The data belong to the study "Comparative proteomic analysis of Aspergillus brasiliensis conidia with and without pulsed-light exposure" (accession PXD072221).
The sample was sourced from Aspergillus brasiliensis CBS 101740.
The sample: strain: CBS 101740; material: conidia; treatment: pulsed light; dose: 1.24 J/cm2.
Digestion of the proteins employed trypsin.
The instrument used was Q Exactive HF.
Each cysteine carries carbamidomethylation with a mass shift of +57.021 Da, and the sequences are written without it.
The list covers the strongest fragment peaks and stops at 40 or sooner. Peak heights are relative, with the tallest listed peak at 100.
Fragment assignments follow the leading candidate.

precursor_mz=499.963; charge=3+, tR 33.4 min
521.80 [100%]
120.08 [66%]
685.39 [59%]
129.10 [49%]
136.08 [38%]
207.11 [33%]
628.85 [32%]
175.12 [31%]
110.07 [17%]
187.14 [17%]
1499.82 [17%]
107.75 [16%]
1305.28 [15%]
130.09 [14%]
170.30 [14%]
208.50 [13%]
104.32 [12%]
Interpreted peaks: y8++ (521.80) | y11++ (685.39) | y10++ (628.85) | y1 (175.12)
Top candidate: KIVDLRLEEVQR
Match confidence: good, 90%
Modified residues: none
Elemental formula: C65H116N20O20
Share of listed intensity explained: 41%
Cleavages seen: 4 of 11
Source protein: Clp R domain-containing protein (ASPBRDRAFT_442369, A0A1L9URA5)
Taxon: Aspergillus brasiliensis
Order not fixed by the main ion series: V3-D4, L5-Q11